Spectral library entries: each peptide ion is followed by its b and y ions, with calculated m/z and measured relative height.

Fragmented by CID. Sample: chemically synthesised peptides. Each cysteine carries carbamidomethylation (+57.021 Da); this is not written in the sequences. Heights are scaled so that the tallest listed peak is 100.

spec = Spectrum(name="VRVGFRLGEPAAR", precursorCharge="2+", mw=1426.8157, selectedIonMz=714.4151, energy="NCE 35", mz_values=np.array([246.156, 256.177, 355.245, 357.201, 358.222, 412.267, 414.246, 435.251, 443.275, 507.796, 543.289, 556.322, 559.335, 586.830, 591.841, 600.310, 627.359, 664.881, 828.520, 869.495, 885.542, 1014.584, 1016.564, 1073.585, 1111.637, 1172.653, 1182.674, 1253.711]), intensity_values=np.array([1, 2, 4, 100, 4, 3, 63, 1, 1, 11, 2, 2, 2, 4, 3, 8, 21, 2, 1, 5, 16, 40, 11, 1, 1, 5, 1, 8]), annotation=["y2", "b2", "b3", "y7^2", "b6^2", "b4", "y4", "y8^2", "b8^2", "b9^2", "y5", "b10^2", "b5", "y11^2", "b11^2", "y6", "b12^2", "y12^2", "b7", "y8", "b8", "b9", "y9", "y10", "b10", "y11", "b11", "b12"])

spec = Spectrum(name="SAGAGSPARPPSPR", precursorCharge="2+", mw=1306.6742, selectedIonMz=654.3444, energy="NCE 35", mz_values=np.array([216.098, 272.172, 287.135, 344.156, 359.204, 378.193, 431.188, 439.254, 456.257, 475.246, 482.770, 511.281, 518.762, 528.241, 546.799, 553.309, 575.310, 599.278, 610.828, 709.410, 755.379, 780.448, 852.432, 877.500, 949.485, 964.532, 1021.554, 1036.517, 1092.591, 1133.570, 1149.612]), intensity_values=np.array([4, 5, 2, 1, 1, 4, 12, 13, 3, 1, 6, 3, 1, 1, 4, 100, 9, 2, 4, 3, 59, 1, 1, 8, 1, 1, 3, 10, 1, 6, 1]), annotation=["b3", "y2", "b4", "b5", "y3", "b9^2", "b6", "y8^2", "y4", "b11^2", "y9^2", "y10^2", "b12^2", "b7", "y11^2", "y5", "y12^2", "b8", "y13^2", "y6", "b9", "y7", "b10", "y8", "b11", "y9", "y10", "b12", "y11", "b13", "y12"])

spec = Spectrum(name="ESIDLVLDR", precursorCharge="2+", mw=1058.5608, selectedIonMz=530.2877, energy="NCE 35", mz_values=np.array([175.119, 217.082, 290.146, 330.166, 403.230, 422.250, 445.193, 465.766, 502.298, 558.277, 615.382, 657.345, 730.409, 770.429, 843.493, 885.456, 930.525]), intensity_values=np.array([3, 2, 22, 2, 100, 4, 2, 1, 65, 3, 12, 5, 17, 3, 6, 1, 1]), annotation=["y1", "b2", "y2", "b3", "y3", "y7^2", "b4", "y8^2", "y4", "b5", "y5", "b6", "y6", "b7", "y7", "b8", "y8"])

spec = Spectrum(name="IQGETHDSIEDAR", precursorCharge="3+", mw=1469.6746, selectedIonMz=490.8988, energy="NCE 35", mz_values=np.array([175.119, 181.095, 242.150, 246.156, 299.171, 302.158, 333.664, 345.674, 361.183, 391.177, 403.188, 428.214, 434.693, 471.717, 490.226, 522.241, 529.262, 555.757, 586.763, 603.310, 613.270, 615.273, 648.789, 666.321, 679.303, 690.342, 781.348, 805.369, 868.380, 942.428, 981.464, 1043.475, 1172.518]), intensity_values=np.array([1, 1, 16, 27, 1, 1, 1, 1, 2, 3, 1, 2, 2, 3, 1, 9, 1, 1, 2, 2, 19, 100, 1, 1, 20, 4, 1, 3, 1, 1, 1, 1, 1]), annotation=["y1", "y3^2", "b2", "y2", "b3", "y5^2", "b6^2", "y6^2", "y3", "b7^2", "y7^2", "b4", "b8^2", "y8^2", "y4", "y9^2", "b5", "b10^2", "y10^2", "y5", "b11^2", "y11^2", "b12^2", "b6", "y12^2", "y6", "b7", "y7", "b8", "y8", "b9", "y9", "y10"])

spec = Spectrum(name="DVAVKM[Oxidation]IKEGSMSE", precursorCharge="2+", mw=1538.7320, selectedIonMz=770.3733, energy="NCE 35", mz_values=np.array([235.092, 286.140, 366.133, 384.166, 385.208, 387.215, 451.262, 453.165, 510.186, 513.303, 514.225, 544.294, 578.273, 587.810, 627.807, 639.229, 653.331, 660.339, 663.326, 696.847, 712.860, 773.423, 880.408, 901.518, 1027.443, 1030.560, 1087.582, 1155.538, 1174.614, 1254.607, 1305.654, 1325.644, 1392.686]), intensity_values=np.array([3, 20, 2, 1, 9, 2, 4, 3, 7, 4, 3, 4, 15, 4, 19, 27, 10, 13, 37, 84, 100, 4, 16, 6, 32, 6, 3, 27, 5, 6, 1, 3, 1]), annotation=["y2", "b3", "y3", "y7^2", "b4", "b7^2", "b8^2", "y4", "y5", "b5", "y9^2", "b10^2", "y10^2", "b11^2", "y11^2", "y6", "b12^2", "b6", "y12^2", "b13^2", "y13^2", "b7", "y8", "b8", "y9", "b9", "b10", "y10", "b11", "y11", "b12", "y12", "b13"])